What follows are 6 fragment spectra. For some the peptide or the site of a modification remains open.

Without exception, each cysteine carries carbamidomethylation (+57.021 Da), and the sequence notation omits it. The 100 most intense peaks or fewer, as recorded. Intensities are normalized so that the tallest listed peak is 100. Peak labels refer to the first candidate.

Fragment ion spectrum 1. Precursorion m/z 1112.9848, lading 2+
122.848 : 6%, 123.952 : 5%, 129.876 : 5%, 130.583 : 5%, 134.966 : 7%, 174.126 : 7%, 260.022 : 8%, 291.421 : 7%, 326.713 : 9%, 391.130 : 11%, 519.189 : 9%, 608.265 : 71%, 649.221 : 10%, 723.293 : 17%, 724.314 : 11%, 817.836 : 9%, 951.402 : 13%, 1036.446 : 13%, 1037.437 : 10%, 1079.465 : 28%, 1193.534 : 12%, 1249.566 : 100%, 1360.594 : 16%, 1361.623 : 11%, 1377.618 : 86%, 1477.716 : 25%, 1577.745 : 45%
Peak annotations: 391.130 b3; 519.189 b4; 608.265 y6; 723.293 y7; 951.402 y9; 1079.465 y10; 1249.566 y12; 1360.594 y13-NH3; 1377.618 y13; 1577.745 y15
Best match: DM(+15.99)QQETVQGLQIDDGGGMMR (confidence 90%)
Chemical formula: C87H145N27O35S3; Explained intensity: 71%; Protein: DNA damage-binding protein 1 (LOC113492460, A0A7E5VBV3)

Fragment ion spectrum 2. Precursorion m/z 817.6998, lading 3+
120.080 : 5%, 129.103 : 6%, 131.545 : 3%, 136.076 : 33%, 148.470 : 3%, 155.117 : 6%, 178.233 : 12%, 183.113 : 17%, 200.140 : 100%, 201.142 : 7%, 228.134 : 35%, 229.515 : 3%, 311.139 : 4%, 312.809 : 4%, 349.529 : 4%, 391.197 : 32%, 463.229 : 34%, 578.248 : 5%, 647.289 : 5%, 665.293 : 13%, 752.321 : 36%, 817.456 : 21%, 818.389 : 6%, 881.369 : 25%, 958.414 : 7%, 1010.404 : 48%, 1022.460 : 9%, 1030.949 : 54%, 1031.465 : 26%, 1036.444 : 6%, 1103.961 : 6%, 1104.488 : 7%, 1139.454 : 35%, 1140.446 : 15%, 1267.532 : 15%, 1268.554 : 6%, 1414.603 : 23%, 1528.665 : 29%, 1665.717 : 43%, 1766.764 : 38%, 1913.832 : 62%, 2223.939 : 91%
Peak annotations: 120.080 immonium F; 136.076 immonium Y; 200.140 a2; 201.142 a2 13C; 228.134 b2; 311.139 internal-YF; 391.197 b3; 463.229 y4; 578.248 y5; 647.289 y6-H2O; 665.293 y6; 752.321 y7; 881.369 y8; 1010.404 y9; 1022.460 y17-NH3(2+); 1030.949 y17(2+); 1103.961 y18-NH3(2+); 1139.454 y10; 1267.532 y11; 1414.603 y12; 1528.665 y13; 1665.717 y14; 1766.764 y15; 1913.832 y16; 2223.939 y18
Best match: NLYFFTHNFKEEESSDSNSR (confidence 99%)
Chemical formula: C107H151N29O38; Explained intensity: 84%; Protein: NFX1-type zinc finger-containing protein 1-like (LOC113498514, A0A7E5W1E6)

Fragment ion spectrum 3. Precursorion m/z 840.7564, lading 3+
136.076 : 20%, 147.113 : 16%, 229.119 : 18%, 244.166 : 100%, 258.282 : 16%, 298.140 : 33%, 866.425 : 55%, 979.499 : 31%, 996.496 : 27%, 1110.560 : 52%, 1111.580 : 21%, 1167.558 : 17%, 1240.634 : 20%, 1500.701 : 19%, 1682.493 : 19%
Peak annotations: 136.076 immonium Y; 147.113 y1; 229.119 b2; 244.166 y2; 298.140 b3-H2O; 996.496 y10; 1167.558 b12; 1240.634 y12
Best match: IDSVPPSPSDTAIIMYTSGSTGVPK (confidence 90%)
Chemical formula: C110H178N26O39S; Explained intensity: 54%; Protein: long-chain-fatty-acid--CoA ligase (LOC113493061, A0A7E5VEC6)

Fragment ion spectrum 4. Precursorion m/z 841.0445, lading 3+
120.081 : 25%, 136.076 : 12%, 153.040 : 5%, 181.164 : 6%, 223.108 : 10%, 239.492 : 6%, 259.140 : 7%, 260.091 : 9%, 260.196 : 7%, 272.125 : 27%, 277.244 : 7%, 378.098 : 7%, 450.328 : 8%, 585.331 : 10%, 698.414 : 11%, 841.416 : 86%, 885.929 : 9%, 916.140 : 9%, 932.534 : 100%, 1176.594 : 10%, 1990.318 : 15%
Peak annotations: 120.081 immonium F; 136.076 immonium Y; 260.196 y2; 272.125 b3; 378.098 internal-DDM(+15.99); 585.331 y5; 698.414 y6; 932.534 y8; 1176.594 y10
Best match: GDVFSYAEDDM(+15.99)VEDPHLSTHLK (confidence 90%)
Chemical formula: C109H161N27O40S; Explained intensity: 54%; Protein: Ubiquitin carboxyl-terminal hydrolase (LOC113501723, A0A7E5WEZ2)

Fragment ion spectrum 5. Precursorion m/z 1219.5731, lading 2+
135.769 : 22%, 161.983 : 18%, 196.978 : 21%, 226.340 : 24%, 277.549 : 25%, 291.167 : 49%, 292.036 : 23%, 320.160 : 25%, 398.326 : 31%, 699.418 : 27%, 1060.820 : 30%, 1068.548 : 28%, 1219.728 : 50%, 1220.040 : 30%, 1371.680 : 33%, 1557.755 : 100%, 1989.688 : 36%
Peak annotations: 291.167 y3; 320.160 b3; 1068.548 y10; 1371.680 y13; 1557.755 y15
Best match: GYVEMTSIDADTSHDIVEAISGK (confidence 60%); none of these (confidence 40%)

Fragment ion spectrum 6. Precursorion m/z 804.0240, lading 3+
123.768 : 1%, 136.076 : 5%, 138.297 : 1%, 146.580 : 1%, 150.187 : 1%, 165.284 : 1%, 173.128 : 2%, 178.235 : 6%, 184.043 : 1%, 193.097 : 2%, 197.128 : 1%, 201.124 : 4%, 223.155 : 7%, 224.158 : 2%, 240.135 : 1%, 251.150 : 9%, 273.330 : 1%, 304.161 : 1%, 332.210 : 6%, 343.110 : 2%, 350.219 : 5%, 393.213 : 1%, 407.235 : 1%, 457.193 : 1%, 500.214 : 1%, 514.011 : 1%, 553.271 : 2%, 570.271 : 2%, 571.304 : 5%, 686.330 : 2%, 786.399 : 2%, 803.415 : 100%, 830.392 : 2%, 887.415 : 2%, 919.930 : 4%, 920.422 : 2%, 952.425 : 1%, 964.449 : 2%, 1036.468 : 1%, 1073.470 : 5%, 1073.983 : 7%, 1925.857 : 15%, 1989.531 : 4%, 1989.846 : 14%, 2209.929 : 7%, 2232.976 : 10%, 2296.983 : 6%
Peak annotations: 136.076 immonium Y; 173.128 a2; 201.124 b2; 240.135 b3-H2O; 304.161 y2; 570.271 y4; 1925.857 y16-CH4SO; 2209.929 y18; 2232.976 y19-CH4SO; 2296.983 y19
Best match: LSGYSEDEIVNQSM(+15.99)RDHEER (confidence 60%); none of these (confidence 40%)

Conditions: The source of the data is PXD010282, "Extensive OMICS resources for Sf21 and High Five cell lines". The study covers Spodoptera frugiperda and Trichoplusia ni. The digestion used trypsin. Peaks come from MaxQuant's processed lists, in which most multiply charged fragments are given as 1+.